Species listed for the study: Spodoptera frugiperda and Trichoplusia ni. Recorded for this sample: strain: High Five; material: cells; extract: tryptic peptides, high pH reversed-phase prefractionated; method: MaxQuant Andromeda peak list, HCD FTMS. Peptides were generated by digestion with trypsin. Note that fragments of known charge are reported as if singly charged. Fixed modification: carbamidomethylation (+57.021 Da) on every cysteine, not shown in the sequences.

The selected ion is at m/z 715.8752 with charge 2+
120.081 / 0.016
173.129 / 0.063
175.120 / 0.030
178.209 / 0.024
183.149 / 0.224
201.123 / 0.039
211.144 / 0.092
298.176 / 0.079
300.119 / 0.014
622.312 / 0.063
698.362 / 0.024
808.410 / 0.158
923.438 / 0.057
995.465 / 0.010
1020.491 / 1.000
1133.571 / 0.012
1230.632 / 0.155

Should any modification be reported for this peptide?
Nope.

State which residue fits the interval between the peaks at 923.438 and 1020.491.
Measured gap 97.053 versus residue mass 97.053: a match to proline (P).

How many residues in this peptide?
13 residues long.

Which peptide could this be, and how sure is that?
SLPIPDSVGGWFR
ID confidence: 99%

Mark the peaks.
y9 at 1020.491 | LP-CO internal at 183.149 | y7 at 808.410 | y11 at 1230.632 | LP internal at 211.144 | b3 at 298.176 | a2 at 173.129 | y5 at 622.312 | y8 at 923.438 | b2 at 201.123 | y1 at 175.120 | imm F at 120.081 | PDS internal at 300.119 | y10 at 1133.571

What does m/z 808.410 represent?
The signal at m/z 808.410 corresponds to y7, namely the last 7 residues (SVGGWFR), charge 1+.

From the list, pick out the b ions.
b2 and b3.